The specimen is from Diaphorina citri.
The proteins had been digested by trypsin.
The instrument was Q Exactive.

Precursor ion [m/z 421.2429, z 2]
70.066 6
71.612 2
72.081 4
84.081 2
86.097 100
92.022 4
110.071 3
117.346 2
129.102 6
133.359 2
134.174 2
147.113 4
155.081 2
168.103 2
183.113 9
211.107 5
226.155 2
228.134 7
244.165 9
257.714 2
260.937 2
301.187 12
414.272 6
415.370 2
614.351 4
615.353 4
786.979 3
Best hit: LNQLEPK
Confidence: moderate
Peak annotations:
70.066 → P immonium
84.081 → K-NH3 immonium
86.097 → L/I immonium
129.102 → y1-H2O
147.113 → y1
211.107 → b2-NH3
226.155 → y2-H2O
228.134 → b2
244.165 → y2
614.351 → y5